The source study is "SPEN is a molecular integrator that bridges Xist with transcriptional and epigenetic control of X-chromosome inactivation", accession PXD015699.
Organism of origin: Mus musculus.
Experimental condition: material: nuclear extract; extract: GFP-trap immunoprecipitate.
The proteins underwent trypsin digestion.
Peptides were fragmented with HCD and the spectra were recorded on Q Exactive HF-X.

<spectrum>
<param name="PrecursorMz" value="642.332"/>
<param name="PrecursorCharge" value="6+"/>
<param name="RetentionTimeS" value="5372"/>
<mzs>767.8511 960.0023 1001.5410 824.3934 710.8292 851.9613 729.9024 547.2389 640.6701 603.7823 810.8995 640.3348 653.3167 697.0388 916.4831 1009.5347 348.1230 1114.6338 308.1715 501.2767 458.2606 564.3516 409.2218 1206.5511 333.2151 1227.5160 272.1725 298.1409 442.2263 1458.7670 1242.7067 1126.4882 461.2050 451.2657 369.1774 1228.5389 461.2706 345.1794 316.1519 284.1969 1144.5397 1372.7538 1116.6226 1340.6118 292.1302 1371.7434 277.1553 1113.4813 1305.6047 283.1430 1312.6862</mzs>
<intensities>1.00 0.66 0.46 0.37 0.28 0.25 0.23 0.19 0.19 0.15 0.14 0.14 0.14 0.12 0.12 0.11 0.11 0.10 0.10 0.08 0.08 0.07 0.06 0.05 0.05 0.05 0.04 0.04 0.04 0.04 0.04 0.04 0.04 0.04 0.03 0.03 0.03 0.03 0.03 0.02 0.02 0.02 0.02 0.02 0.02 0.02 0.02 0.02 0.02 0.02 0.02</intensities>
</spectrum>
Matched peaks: y3 +SVK = 333.2151, y4 +Q = 461.2706, y8 = 1001.5410, y8^2+ = 501.2767, y9 +L = 1114.6338, y10 +K = 1242.7067, y12^2+ +SE = 729.9024, y14^2+ +ML = 851.9613, y15^2+ +E = 916.4831, y16^2+ +S = 960.0023, y16^3+ = 640.3348, y17^2+ +V = 1009.5347, y18^3+ +A = 697.0388, b3 +IGH = 308.1715, b4 +T = 409.2218, b10^2+ = 547.2389, b11 +I = 1206.5511, b11^2+ = 603.7823, b12^2+ +V = 653.3167, b13^2+ +D = 710.8292, b14^2+ +N = 767.8511, b15^2+ +I = 824.3934, int(LAV) = 284.1969, int(VSE-H2O) = 298.1409, int(VSE) = 316.1519, int(SEK) = 345.1794, int(SEM) = 348.1230, int(IVDN) = 442.2263, int(LSEK) = 458.2606, int(SEML) = 461.2050, y16^3+ iso1 = 640.6701
Proposed peptide: IGHTGMETEHIVDNILAVSEMLSEKLPEKWQSVK [0.99]
Modifications: none
Bond coverage: 19 of 33
From protein: Ribosomal L1 domain-containing protein 1 (Rsl1d1, Q8BVY0)
Location: 215-248
Species: Mus musculus